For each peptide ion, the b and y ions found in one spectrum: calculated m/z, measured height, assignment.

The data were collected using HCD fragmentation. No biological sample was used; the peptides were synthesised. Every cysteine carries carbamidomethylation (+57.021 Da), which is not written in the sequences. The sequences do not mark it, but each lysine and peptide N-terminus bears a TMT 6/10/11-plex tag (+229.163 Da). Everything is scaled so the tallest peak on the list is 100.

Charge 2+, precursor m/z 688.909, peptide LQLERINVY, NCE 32
182.08 = 11 y1
281.15 = 10 y2
343.25 = 54 b1
395.19 = 1 y3
435.27 = 45 b5++
471.31 = 43 b2
491.82 = 6 b6++
548.84 = 100 b7++
598.37 = 89 b8++
664.38 = 36 y5
713.44 = 54 b4
793.42 = 15 y6
869.54 = 3 b5
906.50 = 30 y7
982.62 = 5 b6
1034.56 = 78 y8
1096.67 = 10 b7
1195.74 = 2 b8

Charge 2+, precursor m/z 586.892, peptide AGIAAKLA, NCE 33
301.21 = 39 b1
358.23 = 19 b2
471.31 = 36 b3
485.83 = 70 b6++
542.37 = 100 b7++
560.40 = 15 y3
613.39 = 17 b5
631.43 = 24 y4
702.47 = 38 y5
815.56 = 8 y6
872.58 = 30 y7

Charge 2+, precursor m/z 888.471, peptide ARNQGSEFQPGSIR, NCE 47
175.12 = 100 y1
288.20 = 15 y2
301.21 = 32 b1
375.24 = 6 y3
432.26 = 5 y4
457.31 = 27 b2
486.76 = 48 b7++
529.31 = 39 y5
560.29 = 17 b8++
571.35 = 24 b3
624.32 = 14 b9++
657.37 = 5 y6
699.41 = 4 b4
756.43 = 4 b5
804.44 = 15 y7
843.46 = 5 b6
972.51 = 28 b7
1077.53 = 7 y10
1119.57 = 13 b8

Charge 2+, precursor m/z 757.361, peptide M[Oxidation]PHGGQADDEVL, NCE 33
132.10 = 1 y1
231.17 = 3 y2
377.21 = 6 b1
427.21 = 12 b6++
462.73 = 9 b7++
520.25 = 16 b8++
520.74 = 4 y10++
577.76 = 49 b9++
611.32 = 8 b3
642.28 = 100 b10++
668.34 = 2 b4
691.81 = 19 b11++
725.36 = 10 b5
853.42 = 2 b6
924.46 = 1 b7
1283.55 = 2 b10

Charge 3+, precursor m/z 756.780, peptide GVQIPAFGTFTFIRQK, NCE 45
287.19 = 31 b1
376.28 = 18 y1
386.26 = 46 b2
387.26 = 8 y4++
504.33 = 13 y2
514.32 = 100 b3
627.40 = 39 b4
660.44 = 2 y3
724.46 = 2 b5
737.42 = 2 y10++
772.94 = 1 y11++
795.49 = 11 b6
821.47 = 6 y12++
920.59 = 3 y5
942.56 = 3 b7
999.58 = 2 b8
1021.64 = 3 y6
1100.63 = 2 b9
1168.70 = 3 y7
1269.75 = 2 y8
1326.77 = 5 y9
1473.84 = 2 y10
1544.88 = 2 y11
1641.93 = 9 y12

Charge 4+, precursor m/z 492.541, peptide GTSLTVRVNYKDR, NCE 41
175.12 = 100 y1
287.19 = 5 b1
290.15 = 4 y2
324.21 = 1 y3++
388.24 = 17 b2
405.74 = 4 y4++
426.92 = 3 y8+++
462.76 = 9 y5++
472.79 = 8 b7++
475.27 = 56 b3
512.29 = 17 y6++
522.32 = 1 b8++
527.31 = 3 y11+++
560.01 = 4 b11+++
560.99 = 4 y12+++
579.35 = 6 b9++
588.36 = 21 b4
590.34 = 5 y7++
598.35 = 37 b12+++
660.88 = 5 b10++
689.40 = 9 b5
690.40 = 5 y9++
746.94 = 1 y10++
788.47 = 1 b6
790.46 = 3 y11++
810.47 = 1 y4